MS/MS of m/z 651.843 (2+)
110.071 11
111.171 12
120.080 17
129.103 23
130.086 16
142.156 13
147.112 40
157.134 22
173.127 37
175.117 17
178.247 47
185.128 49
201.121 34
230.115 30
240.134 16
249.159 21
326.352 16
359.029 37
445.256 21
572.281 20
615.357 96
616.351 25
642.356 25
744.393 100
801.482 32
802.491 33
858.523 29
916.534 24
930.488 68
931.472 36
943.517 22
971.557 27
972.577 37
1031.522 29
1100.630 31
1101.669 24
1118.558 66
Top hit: IASTWEGIQAAR [99%]
Share of listed intensity explained: 39%; Bonds covered: 7 of 11; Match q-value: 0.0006; Neutral mass: 1301.671 Da; Order not fixed by the main ion series: I1-A2, G7-I8, Q9-A11
Fragment annotation:
175.12,y1
445.26,y4
615.36,y6
744.39,y7
930.49,y8
1031.52,y9
1118.56,y10
185.13,b2
157.13,a2

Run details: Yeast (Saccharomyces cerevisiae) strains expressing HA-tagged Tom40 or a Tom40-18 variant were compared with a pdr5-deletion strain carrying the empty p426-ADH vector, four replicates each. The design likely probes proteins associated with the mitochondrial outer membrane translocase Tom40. The proteins were cleaved with trypsin. Fragmentation: HCD.